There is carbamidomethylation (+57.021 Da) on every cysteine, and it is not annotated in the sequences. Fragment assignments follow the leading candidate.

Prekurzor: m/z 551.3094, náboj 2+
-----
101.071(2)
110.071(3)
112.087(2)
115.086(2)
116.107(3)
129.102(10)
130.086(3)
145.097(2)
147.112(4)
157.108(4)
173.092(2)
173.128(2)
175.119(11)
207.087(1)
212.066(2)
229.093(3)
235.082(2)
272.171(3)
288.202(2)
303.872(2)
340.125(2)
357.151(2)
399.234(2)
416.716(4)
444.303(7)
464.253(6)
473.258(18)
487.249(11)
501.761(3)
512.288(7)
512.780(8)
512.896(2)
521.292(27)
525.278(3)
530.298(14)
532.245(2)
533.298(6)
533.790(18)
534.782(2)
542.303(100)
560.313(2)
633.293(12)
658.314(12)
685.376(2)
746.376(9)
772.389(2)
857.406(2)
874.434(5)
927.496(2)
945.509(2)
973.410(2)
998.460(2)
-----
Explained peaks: y1 at 175.119; y2 at 288.202; y3 at 444.303; y7++ at 416.716; y8 at 945.509; y8++ at 473.258; b3 at 399.234; b6 at 658.314; b8 at 927.496; b8++ at 464.253; y1-H2O at 157.108; y6-H2O at 685.376; b5-H2O at 525.278; parent-H2O++ at 542.303; imm. R-NH3 at 112.087
Assignment: RLESGDRIR
Certainty: high
PTMs: none
Chemical formula: C44H80N18O15
Calculated monoisotopic mass: 1100.6051 Da
Precursor mass error: -0.7 ppm
Share of listed intensity explained: 49%
Cleavages seen: 6 of 8
Protein: Myomesin-3 (MYOM3, Q5VTT5)
Taxon: Homo sapiens
Observed mass: 1100.604 Da
Order taken from the database: S4-D6

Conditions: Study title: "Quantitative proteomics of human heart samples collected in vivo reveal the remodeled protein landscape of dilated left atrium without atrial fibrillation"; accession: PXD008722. Species: Homo sapiens. Experimental condition: material: right atrium biopsy; clinical group: mitral valve regurgitation; fraction: 3. Digestion was done with trypsin. Mass spectrometer Q Exactive, fragmentation HCD.